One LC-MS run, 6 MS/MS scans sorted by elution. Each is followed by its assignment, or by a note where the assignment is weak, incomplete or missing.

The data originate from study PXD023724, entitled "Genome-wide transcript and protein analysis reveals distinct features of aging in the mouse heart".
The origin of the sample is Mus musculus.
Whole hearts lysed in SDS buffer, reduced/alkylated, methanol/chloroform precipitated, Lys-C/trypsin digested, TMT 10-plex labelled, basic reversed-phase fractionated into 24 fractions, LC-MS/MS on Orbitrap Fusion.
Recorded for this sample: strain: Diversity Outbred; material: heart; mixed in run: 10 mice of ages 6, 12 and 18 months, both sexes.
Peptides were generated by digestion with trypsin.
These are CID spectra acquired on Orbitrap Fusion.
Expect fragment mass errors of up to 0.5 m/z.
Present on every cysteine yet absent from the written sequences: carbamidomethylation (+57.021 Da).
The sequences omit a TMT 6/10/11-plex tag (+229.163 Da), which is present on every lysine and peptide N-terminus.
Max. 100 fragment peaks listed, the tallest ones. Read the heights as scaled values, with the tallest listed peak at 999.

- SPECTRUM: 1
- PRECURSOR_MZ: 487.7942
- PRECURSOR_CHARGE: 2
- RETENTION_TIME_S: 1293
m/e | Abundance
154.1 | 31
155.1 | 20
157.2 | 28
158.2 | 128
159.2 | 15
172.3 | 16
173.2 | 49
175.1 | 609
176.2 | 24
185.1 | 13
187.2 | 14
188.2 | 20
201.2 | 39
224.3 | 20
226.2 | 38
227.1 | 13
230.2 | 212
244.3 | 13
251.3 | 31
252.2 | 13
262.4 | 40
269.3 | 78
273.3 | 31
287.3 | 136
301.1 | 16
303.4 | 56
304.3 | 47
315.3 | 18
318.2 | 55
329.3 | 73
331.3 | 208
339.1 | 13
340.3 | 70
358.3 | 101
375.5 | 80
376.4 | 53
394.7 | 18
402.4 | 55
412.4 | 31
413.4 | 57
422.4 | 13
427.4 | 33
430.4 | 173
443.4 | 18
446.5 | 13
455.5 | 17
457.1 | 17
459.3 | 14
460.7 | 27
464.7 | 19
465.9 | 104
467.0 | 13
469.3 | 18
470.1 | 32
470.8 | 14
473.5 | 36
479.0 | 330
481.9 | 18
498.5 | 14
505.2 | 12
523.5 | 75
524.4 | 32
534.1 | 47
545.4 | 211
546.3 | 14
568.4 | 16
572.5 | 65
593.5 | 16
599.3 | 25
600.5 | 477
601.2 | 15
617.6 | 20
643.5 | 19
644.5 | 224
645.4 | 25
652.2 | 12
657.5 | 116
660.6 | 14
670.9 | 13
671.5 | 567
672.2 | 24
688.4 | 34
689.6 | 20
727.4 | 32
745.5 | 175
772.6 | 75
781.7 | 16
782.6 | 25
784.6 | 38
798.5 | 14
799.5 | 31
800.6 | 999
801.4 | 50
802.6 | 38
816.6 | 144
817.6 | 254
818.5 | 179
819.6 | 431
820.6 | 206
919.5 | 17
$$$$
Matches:
1. TVGLAER [0.85]
Peak identities: 175.1 -> y1, 375.5 -> y3, 545.4 -> y5, 273.3 -> y5^2+, 644.5 -> y6, 331.3 -> b1, 430.4 -> b2, 600.5 -> b4, 671.5 -> b5, 800.6 -> b6, 157.2 -> y1-H2O, 158.2 -> y1-NH3, 287.3 -> y2-NH3, 358.3 -> y3-NH3, 412.4 -> b2-H2O, 782.6 -> b6-H2O, 303.4 -> a1, 402.4 -> a2, 572.5 -> a4, 479.0 -> prec-H2O^2+, 546.3 -> y5 isotope, 645.4 -> y6 isotope, 801.4 -> b6 isotope

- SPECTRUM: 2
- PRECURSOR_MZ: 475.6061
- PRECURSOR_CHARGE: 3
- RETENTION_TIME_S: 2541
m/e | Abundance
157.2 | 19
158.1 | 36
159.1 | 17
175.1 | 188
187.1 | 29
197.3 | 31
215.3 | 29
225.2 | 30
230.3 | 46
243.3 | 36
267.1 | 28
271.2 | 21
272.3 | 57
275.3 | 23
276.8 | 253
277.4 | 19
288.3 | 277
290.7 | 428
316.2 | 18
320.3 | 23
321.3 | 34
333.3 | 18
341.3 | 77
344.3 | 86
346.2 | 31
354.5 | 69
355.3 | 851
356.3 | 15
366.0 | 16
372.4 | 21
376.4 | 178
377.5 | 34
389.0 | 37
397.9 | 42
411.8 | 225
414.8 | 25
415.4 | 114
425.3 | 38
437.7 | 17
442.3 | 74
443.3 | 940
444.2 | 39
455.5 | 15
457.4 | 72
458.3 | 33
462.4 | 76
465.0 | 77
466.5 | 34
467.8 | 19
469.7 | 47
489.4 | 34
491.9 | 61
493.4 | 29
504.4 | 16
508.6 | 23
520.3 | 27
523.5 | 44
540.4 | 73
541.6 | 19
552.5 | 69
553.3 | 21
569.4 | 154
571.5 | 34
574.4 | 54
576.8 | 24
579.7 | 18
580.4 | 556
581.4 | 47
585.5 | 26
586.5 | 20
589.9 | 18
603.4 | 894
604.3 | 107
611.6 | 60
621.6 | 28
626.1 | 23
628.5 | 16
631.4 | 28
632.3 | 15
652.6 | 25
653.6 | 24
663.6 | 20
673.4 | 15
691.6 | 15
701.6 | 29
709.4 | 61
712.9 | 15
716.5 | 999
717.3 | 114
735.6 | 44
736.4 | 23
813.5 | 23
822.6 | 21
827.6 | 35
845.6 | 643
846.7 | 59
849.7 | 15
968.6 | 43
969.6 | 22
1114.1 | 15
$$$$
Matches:
1. NVHEIIDSLR [0.45]
2. NVEHIIDSLR [0.20]
These differ by one swap of neighbours.
Peak identities for the first candidate: 175.1 -> y1, 288.3 -> y2, 603.4 -> y5, 716.5 -> y6, 845.6 -> y7, 491.9 -> y8^2+, 344.3 -> b1, 443.3 -> b2, 580.4 -> b3, 290.7 -> b3^2+, 709.4 -> b4, 355.3 -> b4^2+, 822.6 -> b5, 411.8 -> b5^2+, 569.4 -> b8^2+, 271.2 -> y2-NH3, 425.3 -> b2-H2O, 444.2 -> b2 isotope, 581.4 -> b3 isotope, 604.3 -> y5 isotope, 717.3 -> y6 isotope, 846.7 -> y7 isotope

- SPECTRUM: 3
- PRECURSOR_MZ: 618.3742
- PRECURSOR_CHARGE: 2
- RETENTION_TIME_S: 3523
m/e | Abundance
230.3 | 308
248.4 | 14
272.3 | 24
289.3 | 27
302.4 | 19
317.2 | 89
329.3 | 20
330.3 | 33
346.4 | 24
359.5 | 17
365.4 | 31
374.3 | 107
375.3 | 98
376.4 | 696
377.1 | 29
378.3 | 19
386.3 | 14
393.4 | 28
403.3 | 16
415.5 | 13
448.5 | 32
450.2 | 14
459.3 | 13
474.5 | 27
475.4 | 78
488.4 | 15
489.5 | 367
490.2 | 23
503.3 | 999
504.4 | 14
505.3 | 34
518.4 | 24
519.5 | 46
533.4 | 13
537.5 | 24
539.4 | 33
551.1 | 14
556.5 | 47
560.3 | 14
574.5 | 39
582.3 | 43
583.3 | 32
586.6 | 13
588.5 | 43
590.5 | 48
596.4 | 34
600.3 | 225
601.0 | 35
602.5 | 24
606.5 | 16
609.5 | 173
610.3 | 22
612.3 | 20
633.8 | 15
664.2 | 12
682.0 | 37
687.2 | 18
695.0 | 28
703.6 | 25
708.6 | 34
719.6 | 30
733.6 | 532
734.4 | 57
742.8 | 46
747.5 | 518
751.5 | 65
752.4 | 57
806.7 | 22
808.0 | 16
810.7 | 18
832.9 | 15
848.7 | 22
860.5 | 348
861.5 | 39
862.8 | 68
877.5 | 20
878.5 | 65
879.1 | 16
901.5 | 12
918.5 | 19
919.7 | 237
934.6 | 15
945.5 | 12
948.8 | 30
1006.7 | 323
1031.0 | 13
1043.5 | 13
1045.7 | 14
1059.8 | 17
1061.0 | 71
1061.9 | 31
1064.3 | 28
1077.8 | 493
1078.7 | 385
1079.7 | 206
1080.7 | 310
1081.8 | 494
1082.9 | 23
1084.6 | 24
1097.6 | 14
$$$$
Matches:
1. SGELMIK [0.35]
Peak identities: 376.4 -> y1, 489.5 -> y2, 733.6 -> y4, 862.8 -> y5, 919.7 -> y6, 317.2 -> b1, 374.3 -> b2, 503.3 -> b3, 747.5 -> b5, 860.5 -> b6, 602.5 -> y3-H2O, 289.3 -> a1, 346.4 -> a2, 475.4 -> a3, 609.5 -> prec-H2O^2+, 504.4 -> b3 isotope, 734.4 -> y4 isotope, 861.5 -> b6 isotope

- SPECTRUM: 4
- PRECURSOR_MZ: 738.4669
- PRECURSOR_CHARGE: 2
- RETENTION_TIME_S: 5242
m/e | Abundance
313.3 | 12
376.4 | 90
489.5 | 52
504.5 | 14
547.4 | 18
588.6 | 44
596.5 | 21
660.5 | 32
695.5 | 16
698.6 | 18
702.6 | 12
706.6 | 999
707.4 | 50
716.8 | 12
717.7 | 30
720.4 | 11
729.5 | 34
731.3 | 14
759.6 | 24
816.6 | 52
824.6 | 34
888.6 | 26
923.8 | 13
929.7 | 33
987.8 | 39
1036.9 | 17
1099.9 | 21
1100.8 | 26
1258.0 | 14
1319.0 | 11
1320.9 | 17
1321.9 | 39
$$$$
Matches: not identified

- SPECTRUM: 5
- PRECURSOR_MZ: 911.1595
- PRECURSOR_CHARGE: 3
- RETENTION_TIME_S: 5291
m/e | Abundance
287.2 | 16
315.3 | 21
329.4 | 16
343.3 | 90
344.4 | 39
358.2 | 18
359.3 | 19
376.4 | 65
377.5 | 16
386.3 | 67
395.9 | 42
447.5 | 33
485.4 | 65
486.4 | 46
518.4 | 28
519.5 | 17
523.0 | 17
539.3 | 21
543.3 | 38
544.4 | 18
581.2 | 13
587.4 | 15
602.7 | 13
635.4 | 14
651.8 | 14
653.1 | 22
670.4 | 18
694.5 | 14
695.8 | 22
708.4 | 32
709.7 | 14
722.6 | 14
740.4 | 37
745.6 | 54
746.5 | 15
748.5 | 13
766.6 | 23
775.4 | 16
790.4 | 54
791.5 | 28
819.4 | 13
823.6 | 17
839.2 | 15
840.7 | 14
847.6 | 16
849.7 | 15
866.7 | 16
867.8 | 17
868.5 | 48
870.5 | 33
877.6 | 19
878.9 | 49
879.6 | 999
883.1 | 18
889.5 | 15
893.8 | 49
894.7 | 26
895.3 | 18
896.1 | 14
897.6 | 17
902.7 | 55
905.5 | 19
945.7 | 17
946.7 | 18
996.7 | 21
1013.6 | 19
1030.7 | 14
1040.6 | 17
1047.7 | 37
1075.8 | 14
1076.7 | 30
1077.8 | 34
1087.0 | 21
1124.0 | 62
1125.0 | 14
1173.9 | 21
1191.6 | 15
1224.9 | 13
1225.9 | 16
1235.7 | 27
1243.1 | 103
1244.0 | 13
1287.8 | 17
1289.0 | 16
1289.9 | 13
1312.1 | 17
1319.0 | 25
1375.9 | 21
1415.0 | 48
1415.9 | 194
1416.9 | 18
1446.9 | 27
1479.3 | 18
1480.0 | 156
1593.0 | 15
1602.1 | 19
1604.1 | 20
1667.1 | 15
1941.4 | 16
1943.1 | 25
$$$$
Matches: unassigned

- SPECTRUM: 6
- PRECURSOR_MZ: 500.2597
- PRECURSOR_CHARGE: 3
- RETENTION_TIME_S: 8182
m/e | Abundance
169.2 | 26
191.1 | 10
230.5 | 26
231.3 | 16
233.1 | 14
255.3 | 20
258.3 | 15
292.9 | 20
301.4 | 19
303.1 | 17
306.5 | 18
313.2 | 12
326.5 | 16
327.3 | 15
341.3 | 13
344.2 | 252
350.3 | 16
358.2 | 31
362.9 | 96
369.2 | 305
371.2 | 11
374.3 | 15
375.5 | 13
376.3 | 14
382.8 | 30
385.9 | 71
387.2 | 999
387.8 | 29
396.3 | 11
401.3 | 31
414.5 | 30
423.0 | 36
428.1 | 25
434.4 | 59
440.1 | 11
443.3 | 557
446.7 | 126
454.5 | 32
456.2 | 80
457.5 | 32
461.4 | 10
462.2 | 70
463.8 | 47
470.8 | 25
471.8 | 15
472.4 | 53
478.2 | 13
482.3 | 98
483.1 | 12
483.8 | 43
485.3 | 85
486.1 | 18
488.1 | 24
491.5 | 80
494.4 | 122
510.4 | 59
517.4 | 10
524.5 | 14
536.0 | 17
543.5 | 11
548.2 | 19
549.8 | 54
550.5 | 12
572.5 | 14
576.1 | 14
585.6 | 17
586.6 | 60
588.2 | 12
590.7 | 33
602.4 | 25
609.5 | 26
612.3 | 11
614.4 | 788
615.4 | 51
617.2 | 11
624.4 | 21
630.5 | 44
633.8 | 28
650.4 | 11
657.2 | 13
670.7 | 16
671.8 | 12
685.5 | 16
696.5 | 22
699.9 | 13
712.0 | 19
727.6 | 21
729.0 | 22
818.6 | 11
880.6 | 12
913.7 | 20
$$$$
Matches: none found